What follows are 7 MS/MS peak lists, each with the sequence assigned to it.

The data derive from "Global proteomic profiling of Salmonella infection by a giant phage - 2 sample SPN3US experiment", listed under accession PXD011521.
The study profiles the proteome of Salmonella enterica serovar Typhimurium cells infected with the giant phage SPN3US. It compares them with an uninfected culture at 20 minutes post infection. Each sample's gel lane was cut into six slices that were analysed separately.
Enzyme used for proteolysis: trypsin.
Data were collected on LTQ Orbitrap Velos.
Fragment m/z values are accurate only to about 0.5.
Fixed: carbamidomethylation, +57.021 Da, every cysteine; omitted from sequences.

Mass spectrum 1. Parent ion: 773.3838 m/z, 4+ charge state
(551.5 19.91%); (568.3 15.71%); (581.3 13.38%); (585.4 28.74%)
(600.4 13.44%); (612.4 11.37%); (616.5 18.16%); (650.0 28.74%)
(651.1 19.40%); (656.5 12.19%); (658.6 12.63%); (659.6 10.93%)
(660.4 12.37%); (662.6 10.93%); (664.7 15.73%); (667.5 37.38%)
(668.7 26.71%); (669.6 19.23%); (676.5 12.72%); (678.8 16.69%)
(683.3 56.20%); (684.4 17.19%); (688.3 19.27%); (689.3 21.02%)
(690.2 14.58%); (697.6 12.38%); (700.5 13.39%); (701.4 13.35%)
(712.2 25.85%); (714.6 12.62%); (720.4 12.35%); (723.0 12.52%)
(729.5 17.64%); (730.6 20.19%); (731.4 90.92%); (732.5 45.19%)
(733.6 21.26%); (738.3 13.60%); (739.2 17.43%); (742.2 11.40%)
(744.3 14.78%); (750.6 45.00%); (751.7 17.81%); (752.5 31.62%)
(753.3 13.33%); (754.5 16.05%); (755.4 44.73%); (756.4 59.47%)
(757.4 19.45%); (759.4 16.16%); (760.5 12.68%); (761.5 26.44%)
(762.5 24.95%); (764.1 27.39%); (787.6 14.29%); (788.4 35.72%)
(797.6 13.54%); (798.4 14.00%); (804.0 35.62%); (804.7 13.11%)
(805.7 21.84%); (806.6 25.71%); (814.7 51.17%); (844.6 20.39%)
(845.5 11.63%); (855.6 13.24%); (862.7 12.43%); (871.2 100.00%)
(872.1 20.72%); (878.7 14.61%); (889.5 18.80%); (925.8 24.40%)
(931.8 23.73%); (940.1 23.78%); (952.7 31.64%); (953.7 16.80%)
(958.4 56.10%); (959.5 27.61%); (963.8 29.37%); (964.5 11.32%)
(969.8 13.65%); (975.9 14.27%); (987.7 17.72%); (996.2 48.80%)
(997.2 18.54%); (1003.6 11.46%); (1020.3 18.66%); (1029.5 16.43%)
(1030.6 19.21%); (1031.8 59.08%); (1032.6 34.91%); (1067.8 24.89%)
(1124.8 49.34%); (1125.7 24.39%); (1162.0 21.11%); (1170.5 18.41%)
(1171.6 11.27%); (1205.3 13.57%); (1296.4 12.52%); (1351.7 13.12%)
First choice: LANPNTASPYASYLQYGHIANIDDIIAGK, probability 0.90
Precursor error: -12.8 ppm | Intensity explained: 27% | Cleavages seen: 10 of 28 | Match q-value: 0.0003
Explained peaks: y6+ at 616.5, y7+ at 731.4, y8+ at 844.6, y9+ at 958.4, y14++ at 750.6, y15++ at 814.7, y16++ at 871.2, y17++ at 952.7, y18++ at 996.2, y22++ at 1205.3, y22+++ at 804.0, y10+ or b10+ at 1029.5, y19++ or b19++ at 1031.8, y8+ 13C at 845.5, y9+ 13C at 959.5

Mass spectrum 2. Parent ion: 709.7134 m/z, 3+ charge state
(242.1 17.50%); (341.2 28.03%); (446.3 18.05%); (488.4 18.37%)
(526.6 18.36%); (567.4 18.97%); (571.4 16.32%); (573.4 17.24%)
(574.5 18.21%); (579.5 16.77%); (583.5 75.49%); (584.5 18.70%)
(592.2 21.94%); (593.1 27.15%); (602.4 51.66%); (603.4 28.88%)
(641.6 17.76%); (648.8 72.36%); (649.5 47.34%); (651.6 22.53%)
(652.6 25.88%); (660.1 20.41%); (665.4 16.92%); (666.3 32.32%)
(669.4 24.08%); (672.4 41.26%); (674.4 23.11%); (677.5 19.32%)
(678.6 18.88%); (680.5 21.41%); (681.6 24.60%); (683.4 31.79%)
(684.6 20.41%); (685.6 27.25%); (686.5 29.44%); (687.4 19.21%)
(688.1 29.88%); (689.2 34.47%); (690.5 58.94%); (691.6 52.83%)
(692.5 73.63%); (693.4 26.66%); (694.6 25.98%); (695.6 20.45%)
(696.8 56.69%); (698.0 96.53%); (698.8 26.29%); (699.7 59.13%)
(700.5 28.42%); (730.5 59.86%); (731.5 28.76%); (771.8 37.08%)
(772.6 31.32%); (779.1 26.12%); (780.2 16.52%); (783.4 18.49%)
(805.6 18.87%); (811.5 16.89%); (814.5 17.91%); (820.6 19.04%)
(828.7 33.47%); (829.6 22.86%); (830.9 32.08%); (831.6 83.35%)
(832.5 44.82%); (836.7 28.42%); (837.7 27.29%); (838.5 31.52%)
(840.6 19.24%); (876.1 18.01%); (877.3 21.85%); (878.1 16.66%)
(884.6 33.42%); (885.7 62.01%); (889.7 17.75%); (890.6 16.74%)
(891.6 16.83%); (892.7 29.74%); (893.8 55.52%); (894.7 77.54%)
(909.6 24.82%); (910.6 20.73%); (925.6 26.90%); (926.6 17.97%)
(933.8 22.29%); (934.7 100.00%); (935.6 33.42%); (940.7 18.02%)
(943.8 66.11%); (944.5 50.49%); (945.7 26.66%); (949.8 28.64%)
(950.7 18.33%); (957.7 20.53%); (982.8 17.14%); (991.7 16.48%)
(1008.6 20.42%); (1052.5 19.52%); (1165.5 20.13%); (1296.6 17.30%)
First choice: [Acetyl]-AQVINTNSLSLLTQNNLNK, probability 0.90; [Acetyl]-AQVINTNSLSLITQNNINK, probability 0.10
Precursor error: -6.9 ppm | Intensity explained: 26% | Cleavages seen: 8 of 18
Explained peaks for the leading candidate: y4+ at 488.4, y5+ at 602.4, y6+ at 730.5, y7+ at 831.6, y16++ at 893.8, y17++ at 943.8, b2+ at 242.1, b3+ at 341.2, b6+ at 669.4, b7+ at 783.4, b12++ at 648.8, b13++ at 699.7, b15++ at 820.6, y7-NH3+ at 814.5, b11-H2O++ at 583.5, b13-H2O++ at 690.5, y6+ 13C at 731.5, y7+ 13C at 832.5

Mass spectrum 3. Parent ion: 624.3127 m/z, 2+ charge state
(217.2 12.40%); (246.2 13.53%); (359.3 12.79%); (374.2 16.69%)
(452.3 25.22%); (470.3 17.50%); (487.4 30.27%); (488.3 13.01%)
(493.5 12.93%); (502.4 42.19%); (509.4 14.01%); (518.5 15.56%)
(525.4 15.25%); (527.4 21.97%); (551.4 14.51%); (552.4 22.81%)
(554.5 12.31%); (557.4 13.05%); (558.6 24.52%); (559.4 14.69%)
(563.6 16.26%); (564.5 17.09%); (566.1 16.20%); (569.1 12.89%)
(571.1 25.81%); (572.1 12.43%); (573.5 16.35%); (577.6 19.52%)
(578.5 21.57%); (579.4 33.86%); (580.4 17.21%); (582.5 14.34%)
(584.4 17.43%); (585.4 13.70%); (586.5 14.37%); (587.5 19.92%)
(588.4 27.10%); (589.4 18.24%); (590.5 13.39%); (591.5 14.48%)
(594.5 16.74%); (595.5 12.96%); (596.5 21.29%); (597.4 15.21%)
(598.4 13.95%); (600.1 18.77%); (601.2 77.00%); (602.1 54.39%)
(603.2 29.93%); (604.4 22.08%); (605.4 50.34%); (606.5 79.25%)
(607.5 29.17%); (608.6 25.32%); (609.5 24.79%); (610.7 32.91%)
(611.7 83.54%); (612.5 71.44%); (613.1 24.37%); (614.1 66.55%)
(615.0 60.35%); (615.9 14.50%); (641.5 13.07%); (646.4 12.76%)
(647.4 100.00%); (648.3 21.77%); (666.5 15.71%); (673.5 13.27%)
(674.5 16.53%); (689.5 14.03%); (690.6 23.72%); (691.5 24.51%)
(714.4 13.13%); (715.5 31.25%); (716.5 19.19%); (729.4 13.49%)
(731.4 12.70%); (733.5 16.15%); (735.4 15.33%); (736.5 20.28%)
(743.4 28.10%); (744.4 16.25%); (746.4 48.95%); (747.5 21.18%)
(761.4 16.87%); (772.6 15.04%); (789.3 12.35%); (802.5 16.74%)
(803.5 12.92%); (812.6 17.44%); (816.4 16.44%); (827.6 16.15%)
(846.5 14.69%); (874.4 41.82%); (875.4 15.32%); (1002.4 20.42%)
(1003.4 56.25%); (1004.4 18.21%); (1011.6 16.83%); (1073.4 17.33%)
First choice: MLEQVCQLAR, probability 0.99
Precursor error: -4.3 ppm | Intensity explained: 25% | Cleavages seen: 8 of 9 | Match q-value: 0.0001
Explained peaks: y2+ at 246.2, y3+ at 359.3, y4+ at 487.4, y5+ at 647.4, y6+ at 746.4, y7+ at 874.4, y8+ at 1003.4, b3+ at 374.2, b5+ at 601.2, b8+ at 1002.4, b9+ at 1073.4, y6-NH3+ at 729.4, a2+ at 217.2, y8++ or b4+ at 502.4, y4+ 13C at 488.3, y5+ 13C at 648.3, y6+ 13C at 747.5, y7+ 13C at 875.4, y8+ 13C at 1004.4

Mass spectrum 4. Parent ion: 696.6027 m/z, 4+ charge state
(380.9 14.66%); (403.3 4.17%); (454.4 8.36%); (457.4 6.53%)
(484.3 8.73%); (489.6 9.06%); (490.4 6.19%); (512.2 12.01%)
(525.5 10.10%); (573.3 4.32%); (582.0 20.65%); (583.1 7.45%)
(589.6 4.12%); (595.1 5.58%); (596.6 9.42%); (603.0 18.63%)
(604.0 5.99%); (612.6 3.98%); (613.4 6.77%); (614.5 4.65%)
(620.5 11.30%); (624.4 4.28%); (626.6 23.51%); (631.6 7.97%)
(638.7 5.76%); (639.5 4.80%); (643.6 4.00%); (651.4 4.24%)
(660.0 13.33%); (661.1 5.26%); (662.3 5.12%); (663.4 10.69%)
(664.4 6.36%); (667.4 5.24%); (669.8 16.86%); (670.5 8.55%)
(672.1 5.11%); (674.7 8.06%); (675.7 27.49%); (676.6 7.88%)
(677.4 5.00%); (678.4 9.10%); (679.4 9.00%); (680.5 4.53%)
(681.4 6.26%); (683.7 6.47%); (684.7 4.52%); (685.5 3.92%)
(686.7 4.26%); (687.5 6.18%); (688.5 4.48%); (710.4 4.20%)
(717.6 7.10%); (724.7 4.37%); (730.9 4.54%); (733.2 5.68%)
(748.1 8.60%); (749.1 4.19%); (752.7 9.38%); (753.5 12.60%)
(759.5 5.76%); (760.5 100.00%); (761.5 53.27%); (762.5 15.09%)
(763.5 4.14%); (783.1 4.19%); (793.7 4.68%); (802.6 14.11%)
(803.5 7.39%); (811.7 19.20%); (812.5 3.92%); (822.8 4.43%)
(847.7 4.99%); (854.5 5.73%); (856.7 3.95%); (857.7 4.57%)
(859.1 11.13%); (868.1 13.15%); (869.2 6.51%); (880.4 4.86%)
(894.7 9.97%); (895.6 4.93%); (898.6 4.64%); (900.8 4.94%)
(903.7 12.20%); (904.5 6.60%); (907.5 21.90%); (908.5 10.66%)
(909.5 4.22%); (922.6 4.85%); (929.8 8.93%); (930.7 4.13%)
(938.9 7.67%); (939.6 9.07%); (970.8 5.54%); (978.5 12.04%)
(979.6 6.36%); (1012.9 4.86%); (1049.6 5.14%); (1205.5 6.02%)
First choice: EVDWTQLDHVIDAVIAAM[Oxidation]PQFAGIK, probability 0.99
Precursor error: -6.6 ppm | Intensity explained: 40% | Cleavages seen: 7 of 24 | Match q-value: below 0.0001
Explained peaks: y6+ at 663.4, y7+ at 760.5, y7++ at 380.9, y8+ at 907.5, y8++ at 454.4, y9+ at 978.5, y10+ at 1049.6, y10++ at 525.5, y11++ at 582.0, b6+ at 759.5, b14++ at 811.7, b15++ at 868.1, b16++ at 903.7, b4-H2O+ at 512.2, b14-H2O++ at 802.6, b15-H2O++ at 859.1, b16-H2O++ at 894.7, y7+ 13C at 761.5, y8+ 13C at 908.5, y9+ 13C at 979.6

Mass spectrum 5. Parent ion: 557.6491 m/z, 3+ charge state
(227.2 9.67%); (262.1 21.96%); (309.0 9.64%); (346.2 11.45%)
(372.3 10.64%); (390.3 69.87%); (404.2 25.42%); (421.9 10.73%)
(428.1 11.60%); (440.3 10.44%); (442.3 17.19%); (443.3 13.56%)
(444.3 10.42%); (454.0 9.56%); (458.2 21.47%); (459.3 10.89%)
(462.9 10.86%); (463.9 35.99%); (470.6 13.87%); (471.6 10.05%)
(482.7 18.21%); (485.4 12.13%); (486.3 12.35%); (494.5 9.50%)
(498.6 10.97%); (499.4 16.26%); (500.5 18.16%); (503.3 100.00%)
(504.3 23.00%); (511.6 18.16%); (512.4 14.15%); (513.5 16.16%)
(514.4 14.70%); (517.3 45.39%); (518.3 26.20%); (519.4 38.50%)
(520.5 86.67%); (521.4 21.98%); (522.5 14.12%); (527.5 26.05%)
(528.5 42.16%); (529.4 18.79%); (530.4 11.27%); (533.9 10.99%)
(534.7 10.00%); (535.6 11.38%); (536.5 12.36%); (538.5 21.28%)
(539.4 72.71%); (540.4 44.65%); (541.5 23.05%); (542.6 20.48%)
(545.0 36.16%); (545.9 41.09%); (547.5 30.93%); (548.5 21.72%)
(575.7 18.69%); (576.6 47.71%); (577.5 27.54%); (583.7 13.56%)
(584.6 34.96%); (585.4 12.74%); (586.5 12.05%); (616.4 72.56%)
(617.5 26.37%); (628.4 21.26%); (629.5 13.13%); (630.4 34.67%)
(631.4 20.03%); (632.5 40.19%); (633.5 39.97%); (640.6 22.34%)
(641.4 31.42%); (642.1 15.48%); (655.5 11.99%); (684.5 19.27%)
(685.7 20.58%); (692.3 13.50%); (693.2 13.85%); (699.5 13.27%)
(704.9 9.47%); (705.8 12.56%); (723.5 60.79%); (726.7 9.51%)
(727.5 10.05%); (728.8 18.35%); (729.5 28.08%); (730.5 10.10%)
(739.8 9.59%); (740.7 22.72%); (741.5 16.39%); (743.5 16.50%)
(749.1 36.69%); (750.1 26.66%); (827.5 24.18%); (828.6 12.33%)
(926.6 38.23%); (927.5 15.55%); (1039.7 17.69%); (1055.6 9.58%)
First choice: ATLGDVASQVLLLQSR, probability 0.99
Precursor error: -6.5 ppm | Intensity explained: 30% | Cleavages seen: 8 of 15 | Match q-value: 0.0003
Explained peaks: y2+ at 262.1, y3+ at 390.3, y4+ at 503.3, y5+ at 616.4, y6+ at 729.5, b5+ at 458.2, b7+ at 628.4, b11+ at 1055.6, b11++ at 528.5, b12++ at 584.6, b13++ at 641.4, b15++ at 749.1, b6-H2O+ at 539.4, b11-H2O++ at 519.4, b13-H2O++ at 632.5, y4+ 13C at 504.3, y5+ 13C at 617.5, y6+ 13C at 730.5

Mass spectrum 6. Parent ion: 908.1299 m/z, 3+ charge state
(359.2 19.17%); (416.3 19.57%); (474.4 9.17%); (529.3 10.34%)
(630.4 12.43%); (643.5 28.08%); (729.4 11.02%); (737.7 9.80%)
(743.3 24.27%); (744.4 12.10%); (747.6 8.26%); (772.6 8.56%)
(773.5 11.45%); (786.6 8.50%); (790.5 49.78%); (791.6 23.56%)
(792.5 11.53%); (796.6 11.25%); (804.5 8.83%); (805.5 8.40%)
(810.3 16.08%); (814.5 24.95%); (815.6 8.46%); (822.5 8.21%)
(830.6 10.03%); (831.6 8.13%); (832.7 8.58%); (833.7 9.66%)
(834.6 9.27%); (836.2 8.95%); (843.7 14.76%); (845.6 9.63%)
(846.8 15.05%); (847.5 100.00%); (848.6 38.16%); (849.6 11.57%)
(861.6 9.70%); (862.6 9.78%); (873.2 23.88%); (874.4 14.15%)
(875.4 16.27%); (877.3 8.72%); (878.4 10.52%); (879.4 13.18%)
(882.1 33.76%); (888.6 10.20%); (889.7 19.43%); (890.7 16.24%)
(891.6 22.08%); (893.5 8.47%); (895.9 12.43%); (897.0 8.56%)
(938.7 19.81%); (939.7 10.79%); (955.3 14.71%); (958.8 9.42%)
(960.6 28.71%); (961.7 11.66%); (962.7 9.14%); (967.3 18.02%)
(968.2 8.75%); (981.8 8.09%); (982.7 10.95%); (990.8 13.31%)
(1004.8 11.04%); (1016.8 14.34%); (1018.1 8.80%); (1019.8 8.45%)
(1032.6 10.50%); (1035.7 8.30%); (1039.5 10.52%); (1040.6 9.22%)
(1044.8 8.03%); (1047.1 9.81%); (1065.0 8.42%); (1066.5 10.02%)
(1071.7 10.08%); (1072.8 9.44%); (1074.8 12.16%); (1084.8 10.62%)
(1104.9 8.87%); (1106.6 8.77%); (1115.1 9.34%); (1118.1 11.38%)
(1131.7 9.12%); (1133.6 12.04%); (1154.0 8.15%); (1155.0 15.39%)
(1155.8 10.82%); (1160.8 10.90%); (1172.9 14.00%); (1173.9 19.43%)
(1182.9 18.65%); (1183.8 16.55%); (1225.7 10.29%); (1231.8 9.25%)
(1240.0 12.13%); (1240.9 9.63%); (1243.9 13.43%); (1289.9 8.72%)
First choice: GLCLADLAQETAFTAEAIGFNLGLAR, probability 0.99
Precursor error: -4.3 ppm | Intensity explained: 34% | Cleavages seen: 12 of 25 | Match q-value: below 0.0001
Explained peaks: y3+ at 359.2, y4+ at 416.3, y5+ at 529.3, y6+ at 643.5, y7+ at 790.5, y8+ at 847.5, y9+ at 960.6, y11+ at 1160.8, y12+ at 1231.8, y18++ at 955.3, y19++ at 990.8, y20++ at 1047.1, b7+ at 743.3, b17++ at 882.1, b19++ at 967.3, b7+ 13C at 744.4, y7+ 13C at 791.6, y8+ 13C at 848.6, y9+ 13C at 961.7

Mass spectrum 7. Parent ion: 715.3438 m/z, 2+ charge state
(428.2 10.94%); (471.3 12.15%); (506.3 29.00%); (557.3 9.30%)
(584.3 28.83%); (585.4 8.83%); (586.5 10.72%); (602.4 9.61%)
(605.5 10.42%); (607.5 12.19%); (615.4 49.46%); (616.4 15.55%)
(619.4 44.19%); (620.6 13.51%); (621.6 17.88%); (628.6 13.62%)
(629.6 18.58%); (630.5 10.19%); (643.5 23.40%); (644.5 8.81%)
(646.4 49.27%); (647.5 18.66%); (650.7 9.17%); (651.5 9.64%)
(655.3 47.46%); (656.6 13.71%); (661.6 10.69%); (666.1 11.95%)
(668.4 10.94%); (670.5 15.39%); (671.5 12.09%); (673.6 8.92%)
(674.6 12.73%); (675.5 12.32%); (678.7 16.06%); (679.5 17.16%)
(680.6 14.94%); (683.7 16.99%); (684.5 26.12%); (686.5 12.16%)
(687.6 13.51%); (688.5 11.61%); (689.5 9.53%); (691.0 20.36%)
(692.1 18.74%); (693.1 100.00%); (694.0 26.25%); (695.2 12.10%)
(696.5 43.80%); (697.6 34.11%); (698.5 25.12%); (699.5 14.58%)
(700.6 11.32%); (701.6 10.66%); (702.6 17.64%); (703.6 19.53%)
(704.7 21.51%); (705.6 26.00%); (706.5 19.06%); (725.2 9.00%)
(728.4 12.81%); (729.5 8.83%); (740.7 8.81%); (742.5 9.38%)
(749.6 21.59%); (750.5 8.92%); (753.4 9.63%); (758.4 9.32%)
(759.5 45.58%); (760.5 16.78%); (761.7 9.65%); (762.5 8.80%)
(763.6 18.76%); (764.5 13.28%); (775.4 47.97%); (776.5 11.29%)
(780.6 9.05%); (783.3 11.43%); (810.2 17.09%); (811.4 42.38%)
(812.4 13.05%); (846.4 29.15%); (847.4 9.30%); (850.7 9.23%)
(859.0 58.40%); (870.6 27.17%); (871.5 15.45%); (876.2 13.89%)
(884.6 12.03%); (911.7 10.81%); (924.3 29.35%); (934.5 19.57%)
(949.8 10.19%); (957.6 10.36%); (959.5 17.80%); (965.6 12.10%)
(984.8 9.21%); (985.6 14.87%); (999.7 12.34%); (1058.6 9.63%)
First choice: [Gln->pyro-Glu]-QDLMLAGVICGNR, probability 0.99
Precursor error: -8.6 ppm | Intensity explained: 18% | Cleavages seen: 5 of 12 | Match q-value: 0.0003
Explained peaks: y4+ at 506.3, y5+ at 619.4, y7+ at 775.4, y8+ at 846.4, y9+ at 959.5, b4+ at 471.3, b5+ at 584.3, b6+ at 655.3, b8+ at 811.4, b5+ 13C at 585.4, y7+ 13C at 776.5, b8+ 13C at 812.4, y8+ 13C at 847.4